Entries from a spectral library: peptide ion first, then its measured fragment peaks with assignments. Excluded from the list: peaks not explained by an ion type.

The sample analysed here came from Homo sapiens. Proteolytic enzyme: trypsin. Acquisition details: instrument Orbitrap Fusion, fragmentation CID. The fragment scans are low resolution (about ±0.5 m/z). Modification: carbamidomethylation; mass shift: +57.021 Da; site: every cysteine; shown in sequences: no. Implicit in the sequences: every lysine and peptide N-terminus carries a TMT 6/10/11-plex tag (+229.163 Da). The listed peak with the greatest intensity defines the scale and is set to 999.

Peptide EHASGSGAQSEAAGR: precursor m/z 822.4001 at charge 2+
331.2 312 a1
359.5 299 b1 or y7²⁺
374.1 136 y4
496.5 387 b2
527.8 144 b9²⁺
567.4 294 b3
637.4 88 b4-NH3
643.4 518 y14²⁺
671.3 346 b12²⁺
789.3 140 y8
813.5 591 p-H2O²⁺
846.4 163 y9
908.4 80 b8-H2O
926.4 147 b8
933.3 160 y10
990.5 448 y11
1054.5 105 b9
1077.4 720 y12
1078.3 149 y12 13C
1148.5 374 y13
1149.4 203 y13 13C
1270.6 273 b11
1285.7 999 y14
1341.7 78 b12
How sure: high

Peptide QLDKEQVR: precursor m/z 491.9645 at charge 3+
175.2 116 y1
402.3 155 y3
444.9 999 y5²⁺
472.5 226 b4²⁺
536.8 311 b5²⁺
559.0 147 y7²⁺
586.5 452 b3
587.4 107 b3 13C
600.8 384 b6²⁺
650.5 388 b7²⁺
How sure: high

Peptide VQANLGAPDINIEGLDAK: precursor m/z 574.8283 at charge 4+
376.3 528 y1
377.3 156 y1 13C
378.2 381 b5²⁺
406.9 794 b6²⁺
442.4 956 b7²⁺
447.3 385 y2
562.3 533 y3
563.3 146 y3 13C
707.6 999 y11²⁺
718.4 168 b12²⁺
732.3 53 y5
742.9 46 y12²⁺
755.6 70 b5
771.6 472 y13²⁺
783.2 97 b13²⁺
811.3 158 b14²⁺
812.3 177 b6
883.6 357 b7
884.5 123 b7 13C
How sure: high

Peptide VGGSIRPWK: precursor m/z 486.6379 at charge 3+
301.3 50 a1
329.3 103 b1
330.3 251 y3²⁺
376.3 316 y1
386.4 169 b2
400.4 999 b6²⁺
464.8 72 y5²⁺
481.0 209 p-H2O³⁺
508.5 53 y6²⁺
527.9 147 y7-H2O²⁺
530.4 282 b4
531.3 69 b4 13C
562.3 165 y2
565.4 430 y8²⁺
642.5 107 y3-NH3
643.5 216 b5
644.4 52 b5 13C
659.4 685 y3
660.5 265 y3 13C
782.5 151 b6-NH3
783.4 57 b6-NH3 13C
How sure: high

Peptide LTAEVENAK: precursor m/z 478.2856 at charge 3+
281.2 209 y3²⁺
343.2 46 b1
345.7 100 y4²⁺
372.3 427 b5²⁺
376.3 849 y1
377.2 130 y1 13C
436.7 494 b6²⁺
447.3 291 y2
448.3 63 y2 13C
472.4 138 p-H2O³⁺
494.0 275 b7²⁺
515.4 32 b3
529.3 999 b8²⁺
543.3 37 y3-H2O
544.4 198 y3-NH3
545.4 36 y3-NH3 13C
561.4 365 y3
562.4 102 y3 13C
644.4 416 b4
645.4 107 b4 13C
673.4 171 y4-NH3
674.5 44 y4-NH3 13C
690.4 35 y4
743.5 334 b5
744.5 109 b5 13C
872.5 153 b6
873.5 58 b6 13C
How sure: high